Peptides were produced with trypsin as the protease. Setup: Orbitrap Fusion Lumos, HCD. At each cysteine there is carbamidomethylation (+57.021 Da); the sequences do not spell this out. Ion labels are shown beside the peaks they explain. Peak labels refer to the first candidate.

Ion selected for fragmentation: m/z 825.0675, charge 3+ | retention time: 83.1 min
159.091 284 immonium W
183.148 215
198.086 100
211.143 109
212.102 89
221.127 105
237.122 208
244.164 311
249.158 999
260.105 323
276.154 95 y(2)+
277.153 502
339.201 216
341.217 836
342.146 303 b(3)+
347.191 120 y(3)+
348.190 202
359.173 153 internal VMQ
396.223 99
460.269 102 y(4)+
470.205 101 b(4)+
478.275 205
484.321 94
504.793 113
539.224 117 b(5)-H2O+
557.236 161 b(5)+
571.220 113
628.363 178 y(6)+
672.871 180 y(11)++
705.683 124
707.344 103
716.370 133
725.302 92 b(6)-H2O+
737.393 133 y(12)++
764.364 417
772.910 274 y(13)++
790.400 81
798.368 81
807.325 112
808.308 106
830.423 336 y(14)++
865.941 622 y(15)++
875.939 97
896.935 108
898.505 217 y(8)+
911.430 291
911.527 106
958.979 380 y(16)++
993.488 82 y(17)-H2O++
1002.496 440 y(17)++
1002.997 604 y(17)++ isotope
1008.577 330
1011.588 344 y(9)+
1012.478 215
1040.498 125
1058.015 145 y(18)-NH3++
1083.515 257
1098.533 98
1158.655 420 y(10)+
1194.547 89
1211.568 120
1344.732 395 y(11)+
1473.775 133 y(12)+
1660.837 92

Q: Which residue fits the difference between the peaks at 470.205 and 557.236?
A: The peaks are 87.031 apart, matching serine (S) with residue mass 87.032.

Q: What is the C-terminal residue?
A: Lysine (K).

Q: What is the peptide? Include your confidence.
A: [Gln->pyro-Glu]-QVMQSWADAEWFLNRPALAEK [99%]

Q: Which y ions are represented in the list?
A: y2, y3, y4, y6, y8, y9, y10, y11, y12, y13, y14, y15, y16 and y17.

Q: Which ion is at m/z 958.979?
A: Peak m/z 958.979 -> y(16)++: the last 16 residues (WADAEWFLNRPALAEK), charge 2+.